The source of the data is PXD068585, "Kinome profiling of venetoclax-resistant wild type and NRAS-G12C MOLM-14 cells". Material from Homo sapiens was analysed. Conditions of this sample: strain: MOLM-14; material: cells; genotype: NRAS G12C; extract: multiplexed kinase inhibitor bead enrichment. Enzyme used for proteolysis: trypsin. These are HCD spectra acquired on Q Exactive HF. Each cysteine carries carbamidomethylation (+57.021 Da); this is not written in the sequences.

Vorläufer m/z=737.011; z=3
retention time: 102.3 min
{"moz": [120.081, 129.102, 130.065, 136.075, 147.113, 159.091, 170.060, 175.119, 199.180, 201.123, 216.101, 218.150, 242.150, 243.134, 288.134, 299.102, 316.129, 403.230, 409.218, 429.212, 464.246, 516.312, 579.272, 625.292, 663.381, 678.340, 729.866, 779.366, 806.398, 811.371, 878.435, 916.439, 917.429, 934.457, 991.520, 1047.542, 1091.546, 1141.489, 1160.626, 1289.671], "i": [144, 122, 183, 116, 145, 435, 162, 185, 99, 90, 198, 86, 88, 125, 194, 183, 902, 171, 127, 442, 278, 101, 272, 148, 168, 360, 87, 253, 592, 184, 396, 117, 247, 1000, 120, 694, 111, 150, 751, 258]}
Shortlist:
* IAQNDSPTLQSNEWTDSFR	0.90
Modified residues: none
Theoretical neutral mass: 2208.0083 Da
Explained intensity: 13%
Protein's organism: Homo sapiens
Observed mass: 2208.011 Da
Residues the ladder does not order: I1-Q10, S11-E13, T15-D16, S17-F18
Fragment ions: 159.091 [Imm-W], 175.119 [y1+], 811.371 [y6+], 1141.489 [y9+], 625.292 [y5+], 120.081 [Imm-F], 409.218 [y3+]